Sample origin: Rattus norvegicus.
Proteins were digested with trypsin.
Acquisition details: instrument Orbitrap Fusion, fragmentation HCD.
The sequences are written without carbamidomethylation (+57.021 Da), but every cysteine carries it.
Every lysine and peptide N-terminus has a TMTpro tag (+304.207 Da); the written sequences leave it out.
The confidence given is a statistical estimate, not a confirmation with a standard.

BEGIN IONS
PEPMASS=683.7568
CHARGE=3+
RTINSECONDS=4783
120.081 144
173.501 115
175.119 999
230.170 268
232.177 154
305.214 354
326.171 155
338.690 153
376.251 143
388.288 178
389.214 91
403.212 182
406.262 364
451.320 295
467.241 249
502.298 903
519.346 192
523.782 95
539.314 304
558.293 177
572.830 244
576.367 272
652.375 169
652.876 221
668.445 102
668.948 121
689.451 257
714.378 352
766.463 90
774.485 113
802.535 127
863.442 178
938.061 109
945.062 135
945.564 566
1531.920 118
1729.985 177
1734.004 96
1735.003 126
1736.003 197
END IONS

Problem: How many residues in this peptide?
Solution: Length: 13 residues.

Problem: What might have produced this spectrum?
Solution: TIGILTKPDLVDR (confidence 0.99)

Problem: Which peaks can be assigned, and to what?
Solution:
mz,ion
175.119,y1+
502.298,y4+
406.262,b1+
305.214,tag ion
714.378,y6+
576.367,b3+
689.451,b4+
519.346,b2+
326.171,int(PDL)
802.535,b5+
668.948,b7++ isotope
774.485,b9++
668.445,b7++
389.214,y3+

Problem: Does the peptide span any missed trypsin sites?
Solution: No missed sites.